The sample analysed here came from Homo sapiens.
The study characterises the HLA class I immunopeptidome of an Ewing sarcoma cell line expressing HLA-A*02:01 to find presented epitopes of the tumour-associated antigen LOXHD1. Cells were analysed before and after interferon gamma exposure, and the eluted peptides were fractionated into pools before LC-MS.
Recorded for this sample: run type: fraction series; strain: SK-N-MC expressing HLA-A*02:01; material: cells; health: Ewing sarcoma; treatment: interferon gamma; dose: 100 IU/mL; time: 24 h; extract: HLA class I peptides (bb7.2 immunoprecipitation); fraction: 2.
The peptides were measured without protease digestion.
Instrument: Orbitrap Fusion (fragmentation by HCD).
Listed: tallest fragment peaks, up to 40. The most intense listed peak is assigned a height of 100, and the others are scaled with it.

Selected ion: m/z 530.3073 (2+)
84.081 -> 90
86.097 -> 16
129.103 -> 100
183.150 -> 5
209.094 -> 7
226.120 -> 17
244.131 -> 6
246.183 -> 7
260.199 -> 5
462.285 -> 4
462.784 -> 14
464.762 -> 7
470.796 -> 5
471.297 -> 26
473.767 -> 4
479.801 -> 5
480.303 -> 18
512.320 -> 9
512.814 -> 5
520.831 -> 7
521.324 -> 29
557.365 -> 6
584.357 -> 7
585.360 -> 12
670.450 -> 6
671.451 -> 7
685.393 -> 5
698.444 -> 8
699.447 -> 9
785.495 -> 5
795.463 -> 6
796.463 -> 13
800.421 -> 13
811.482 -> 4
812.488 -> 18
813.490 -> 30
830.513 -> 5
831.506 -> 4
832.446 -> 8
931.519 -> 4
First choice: KVKDDVDKL
ID confidence: 0.99
Also possible: none in contention
PTMs: none
Chemical formula: C46H82N12O16
Monoisotopic mass: 1058.5972 Da
Mass error: +2.7 ppm
From protein: ORC ubiquitin ligase 1 (OBI1, Q5W0B1)
Organism: Homo sapiens
Observed mass: 1058.600 Da
Residues the ladder does not order: K3-D4, D5-V6
Fragment assignments:
84.081	Imm-K-NH3
471.297	b4
86.097	Imm-L/I
800.421	b7
832.446	y7
464.762	b8++
685.393	b6
260.199	y2
931.519	y8